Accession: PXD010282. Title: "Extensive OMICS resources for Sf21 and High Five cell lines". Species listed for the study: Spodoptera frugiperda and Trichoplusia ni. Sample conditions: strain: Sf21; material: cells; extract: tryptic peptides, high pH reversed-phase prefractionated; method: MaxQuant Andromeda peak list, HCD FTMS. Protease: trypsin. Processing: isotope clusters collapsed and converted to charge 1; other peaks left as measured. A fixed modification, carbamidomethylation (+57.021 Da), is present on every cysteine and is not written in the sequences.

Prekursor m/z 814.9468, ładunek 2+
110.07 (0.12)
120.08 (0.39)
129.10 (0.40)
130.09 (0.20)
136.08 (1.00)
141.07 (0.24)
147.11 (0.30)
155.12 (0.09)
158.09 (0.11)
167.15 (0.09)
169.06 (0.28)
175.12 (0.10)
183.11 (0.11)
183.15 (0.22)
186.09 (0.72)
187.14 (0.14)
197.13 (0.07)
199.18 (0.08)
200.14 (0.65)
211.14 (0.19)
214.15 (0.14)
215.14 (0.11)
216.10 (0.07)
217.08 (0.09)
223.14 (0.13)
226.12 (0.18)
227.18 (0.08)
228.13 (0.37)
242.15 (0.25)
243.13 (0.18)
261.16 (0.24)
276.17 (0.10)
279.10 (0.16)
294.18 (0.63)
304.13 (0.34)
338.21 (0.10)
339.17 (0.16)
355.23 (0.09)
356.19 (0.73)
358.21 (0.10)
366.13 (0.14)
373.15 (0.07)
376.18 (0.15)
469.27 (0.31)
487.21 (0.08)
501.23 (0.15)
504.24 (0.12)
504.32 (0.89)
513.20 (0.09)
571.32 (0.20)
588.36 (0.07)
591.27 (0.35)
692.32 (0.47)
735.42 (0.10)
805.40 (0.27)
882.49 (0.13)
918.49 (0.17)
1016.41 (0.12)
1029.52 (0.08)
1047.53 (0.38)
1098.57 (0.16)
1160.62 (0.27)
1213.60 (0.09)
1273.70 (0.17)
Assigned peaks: 147.11 y1 +K, 261.16 y2 +N, 376.18 y3 +D, 504.24 y4 +Q, 591.27 y5 +S, 692.32 y6 +T, 805.40 y7 +I, 918.49 y8 +L, 1047.53 y9 +E, 1160.62 y10 +I, 1273.70 y11 +L, 228.13 b2 +NL, 356.19 b3 +Q, 469.27 b4 +L, 129.10 y1-18, 130.09 y1-17, 487.21 y4-17, 1029.52 y9-18, 339.17 b3-17, 200.14 a2, 355.23 int. LQL
First choice: NLQLIELITSQDNK, probability 99%
Modified residues: none
Calculated mass: 1627.8781 Da
Backbone bonds with an ion: 12 of 13
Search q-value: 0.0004